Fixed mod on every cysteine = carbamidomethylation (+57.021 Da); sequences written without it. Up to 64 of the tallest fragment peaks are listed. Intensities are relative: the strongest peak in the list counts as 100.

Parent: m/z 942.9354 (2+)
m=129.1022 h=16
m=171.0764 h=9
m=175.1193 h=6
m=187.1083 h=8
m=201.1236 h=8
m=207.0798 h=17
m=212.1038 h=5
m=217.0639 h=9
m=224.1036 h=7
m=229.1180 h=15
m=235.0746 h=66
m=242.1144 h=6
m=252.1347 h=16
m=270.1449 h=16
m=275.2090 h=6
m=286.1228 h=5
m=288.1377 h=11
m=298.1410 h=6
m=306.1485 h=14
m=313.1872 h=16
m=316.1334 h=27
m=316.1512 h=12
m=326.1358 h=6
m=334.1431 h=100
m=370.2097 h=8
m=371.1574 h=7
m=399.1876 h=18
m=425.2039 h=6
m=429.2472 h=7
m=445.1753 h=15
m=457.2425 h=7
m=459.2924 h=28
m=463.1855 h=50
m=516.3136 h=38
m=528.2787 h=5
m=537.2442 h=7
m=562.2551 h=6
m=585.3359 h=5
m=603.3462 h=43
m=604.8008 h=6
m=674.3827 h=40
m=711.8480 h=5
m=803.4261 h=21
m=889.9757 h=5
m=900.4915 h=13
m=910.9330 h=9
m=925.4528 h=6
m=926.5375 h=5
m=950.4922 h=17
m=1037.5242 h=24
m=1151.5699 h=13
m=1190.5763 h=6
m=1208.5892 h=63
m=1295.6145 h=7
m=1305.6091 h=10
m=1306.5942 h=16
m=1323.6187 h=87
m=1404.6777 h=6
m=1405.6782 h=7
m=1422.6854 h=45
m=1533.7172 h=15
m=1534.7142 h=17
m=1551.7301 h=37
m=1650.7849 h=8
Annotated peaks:
275.2090: y2
459.2924: y4
516.3136: y5
603.3462: y6
674.3827: y7
803.4261: y8
950.4922: y9
1037.5242: y10
1151.5699: y11
1208.5892: y12
604.8008: y12++
1323.6187: y13
1422.6854: y14
711.8480: y14++
1551.7301: y15
1650.7849: y16
235.0746: b2
334.1431: b3
463.1855: b4
562.2551: b5
129.1022: y1-H2O
585.3359: y6-H2O
1190.5763: y12-H2O
1305.6091: y13-H2O
1306.5942: y13-NH3
1404.6777: y14-H2O
1533.7172: y15-H2O
1534.7142: y15-NH3
171.0764: b2-CH4SO
217.0639: b2-H2O
270.1449: b3-CH4SO
316.1334: b3-H2O
399.1876: b4-CH4SO
445.1753: b4-H2O
207.0798: a2
306.1485: a3
910.9330: p-CH4SO++
187.1083: int. SV
201.1236: int. VE-CO
224.1036: int. SGP-H2O
229.1180: int. VE
242.1144: int. SGP
298.1410: int. SVE-H2O
313.1872: int. PSK
316.1512: int. SVE
370.2097: int. GPSK
1405.6782: y14-H2O iso1
What it could be:
1) M[+15.9949]SVEVDGNSFEASGPSKK, probability 0.99
Elemental formula: C78H125N21O31S
Backbone bonds with an ion: 14 of 17
Residues the ladder does not order: M1-S2, P15-S16

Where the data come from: The sample was prepared from Homo sapiens. Sample details: clinical group: histologically normal; time: adult; material: natural killer cells; extract: basic reversed-phase peptide fractionation; method: basic reversed-phase fractionation, LTQ Orbitrap Elite; fraction: 23. Tandem mass spectra were obtained by HCD.